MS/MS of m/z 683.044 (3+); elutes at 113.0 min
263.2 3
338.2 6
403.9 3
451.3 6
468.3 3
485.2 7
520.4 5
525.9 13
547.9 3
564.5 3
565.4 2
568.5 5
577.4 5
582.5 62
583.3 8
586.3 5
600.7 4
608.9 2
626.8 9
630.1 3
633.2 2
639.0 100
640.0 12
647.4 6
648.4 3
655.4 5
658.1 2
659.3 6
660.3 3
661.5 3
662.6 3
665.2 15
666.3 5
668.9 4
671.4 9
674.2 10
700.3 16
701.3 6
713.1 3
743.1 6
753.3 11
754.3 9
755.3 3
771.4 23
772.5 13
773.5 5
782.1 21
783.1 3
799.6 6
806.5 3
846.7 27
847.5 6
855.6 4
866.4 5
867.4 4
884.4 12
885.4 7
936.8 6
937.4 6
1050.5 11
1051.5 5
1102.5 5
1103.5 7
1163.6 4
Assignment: [TMTpro]-ILQFEDILANTFYR - near certain
Mods: a TMTpro tag on the N-terminus; Molecular formula: C90[13C]7H148N20[15N]2O26; Explained intensity: 66%; Protein: Sorting nexin-25 (SNX25, Q9H3E2); Species: Homo sapiens
Marked peaks: 338.2 y2, 485.2 y3, 586.3 y4, 700.3 y5, 771.4 y6, 884.4 y7, 806.5 b4, 1050.5 b6, 525.9 b6^2+, 1163.6 b7, 582.5 b7^2+, 639.0 b8^2+, 674.2 b9^2+, 782.1 b11^2+, 753.3 y6-H2O, 866.4 y7-H2O, 665.2 b9-H2O^2+, 846.7 b12-H2O^2+, 701.3 y5 isotope, 772.5 y6 isotope, 885.4 y7 isotope, 1051.5 b6 isotope

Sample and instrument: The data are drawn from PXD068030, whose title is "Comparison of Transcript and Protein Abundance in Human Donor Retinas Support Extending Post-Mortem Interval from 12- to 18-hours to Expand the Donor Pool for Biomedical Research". Taxon: Homo sapiens. Sample details: material: retina (macular punch inferior to fovea); mixed in multiplex: post-mortem interval 12 h and 18 h, 7 donors; fraction: high pH fraction 34% acetonitrile. The protease used was trypsin. The spectra come from Orbitrap Eclipse, and fragmentation was by CID. Fragment m/z values are accurate only to about 0.5.